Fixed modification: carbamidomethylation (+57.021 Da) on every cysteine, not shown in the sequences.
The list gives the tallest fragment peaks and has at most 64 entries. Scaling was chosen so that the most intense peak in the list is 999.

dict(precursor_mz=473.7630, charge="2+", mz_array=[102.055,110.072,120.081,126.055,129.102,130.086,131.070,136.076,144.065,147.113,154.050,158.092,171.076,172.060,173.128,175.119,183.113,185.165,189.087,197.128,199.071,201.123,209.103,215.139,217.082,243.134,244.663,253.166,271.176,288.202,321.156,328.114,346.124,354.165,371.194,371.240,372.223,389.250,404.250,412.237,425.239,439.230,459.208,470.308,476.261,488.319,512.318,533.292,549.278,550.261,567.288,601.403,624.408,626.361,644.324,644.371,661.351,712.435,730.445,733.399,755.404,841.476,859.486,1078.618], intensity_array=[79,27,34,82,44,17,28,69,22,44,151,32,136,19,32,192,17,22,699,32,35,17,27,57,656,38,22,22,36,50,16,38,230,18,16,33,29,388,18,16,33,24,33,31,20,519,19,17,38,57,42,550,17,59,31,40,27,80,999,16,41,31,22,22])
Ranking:
#1 SEELVTLR	confident, 99%
Chemical formula: C40H71N11O15
Monoisotopic mass: 945.5131 Da
Error: -1.8 ppm
Matched intensity: 79%
Species: Homo sapiens
Measured neutral mass: 945.511 Da
Cleavage: one end was not made by the enzyme
Stretches of unproven order: none
Ions assigned: 175.119 = y1, 288.202 = y2, 389.250 = y3, 488.319 = y4, 244.663 = y4(2+), 601.403 = y5, 730.445 = y6, 859.486 = y7, 217.082 = b2, 346.124 = b3, 459.208 = b4, 158.092 = y1-NH3, 271.176 = y2-NH3, 371.240 = y3-H2O, 372.223 = y3-NH3, 470.308 = y4-H2O, 712.435 = y6-H2O, 841.476 = y7-H2O, 199.071 = b2-H2O, 328.114 = b3-H2O, 189.087 = a2, 173.128 = internal VT-CO, 183.113 = internal VT-H2O, 197.128 = internal TL-H2O, 201.123 = internal VT, 215.139 = internal TL, 243.134 = internal EL, 102.055 = E immonium

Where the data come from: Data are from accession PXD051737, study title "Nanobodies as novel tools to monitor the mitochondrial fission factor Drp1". In terms of species, the sample is from Homo sapiens. Sample details: strain: U2OS; material: cell lysate pull-down (bound fraction); extract: nanotrap immunoprecipitation. Enzyme: trypsin. The experiment used Q Exactive HF as its mass spectrometer. Charge deconvolution was applied to those fragments whose charge was readable.